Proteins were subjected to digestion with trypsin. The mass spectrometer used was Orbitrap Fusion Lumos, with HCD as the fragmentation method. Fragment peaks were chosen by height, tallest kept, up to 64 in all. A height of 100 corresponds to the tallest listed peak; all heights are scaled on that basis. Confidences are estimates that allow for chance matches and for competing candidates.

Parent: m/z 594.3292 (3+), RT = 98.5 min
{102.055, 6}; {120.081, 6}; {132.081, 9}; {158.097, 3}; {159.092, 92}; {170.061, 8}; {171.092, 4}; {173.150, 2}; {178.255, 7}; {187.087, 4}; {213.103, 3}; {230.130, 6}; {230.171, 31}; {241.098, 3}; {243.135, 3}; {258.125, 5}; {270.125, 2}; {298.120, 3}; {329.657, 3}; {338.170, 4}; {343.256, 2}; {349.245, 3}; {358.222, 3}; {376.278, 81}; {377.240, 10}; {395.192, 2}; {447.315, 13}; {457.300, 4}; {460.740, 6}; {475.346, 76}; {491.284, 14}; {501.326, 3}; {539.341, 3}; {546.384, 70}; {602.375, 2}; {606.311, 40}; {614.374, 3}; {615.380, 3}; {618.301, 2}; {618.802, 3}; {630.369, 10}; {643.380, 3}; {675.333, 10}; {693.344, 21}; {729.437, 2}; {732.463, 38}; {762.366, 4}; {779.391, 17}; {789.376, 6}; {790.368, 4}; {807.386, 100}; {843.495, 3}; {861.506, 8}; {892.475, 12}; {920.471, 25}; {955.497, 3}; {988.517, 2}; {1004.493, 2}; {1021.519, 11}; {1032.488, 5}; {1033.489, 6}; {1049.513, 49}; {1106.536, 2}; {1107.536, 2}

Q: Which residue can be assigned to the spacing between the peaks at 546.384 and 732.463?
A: That is a gap of 186.079, so it matches tryptophan (W) (residue mass 186.079).

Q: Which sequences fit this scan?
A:
- [+229.1629]-FNDSNLEWAVK[+229.1629]: secure

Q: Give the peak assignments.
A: 102.06 [imm(E)]; 120.08 [imm(F)]; 159.09 [imm(W)]; 230.13 [internal-WA-28]; 230.17 [cleaved tag]; 243.14 [internal-LE]; 258.13 [internal-WA]; 349.25 [a1]; 358.22 [y4-17^2+]; 376.28 [y1]; 377.24 [b1]; 475.35 [y2]; 491.28 [b2]; 546.38 [y3]; 606.31 [b3]; 675.33 [b4-18]; 693.34 [b4]; 732.46 [y4]; 779.39 [a5]; 789.38 [b5-18]; 790.37 [b5-17]; 807.39 [b5]; 843.50 [y5-18]; 861.51 [y5]; 892.48 [a6]; 920.47 [b6]; 1021.52 [a7]; 1032.49 [b7-17]; 1033.49 [b7-17 13C]; 1049.51 [b7]

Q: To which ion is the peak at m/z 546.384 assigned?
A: mz=546.384; ion=y3; description=the last 3 residues (AVK), charge 1+

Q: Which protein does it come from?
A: Ig domain protein (Dhaf_4481, B8FWI4), residues 480 to 490.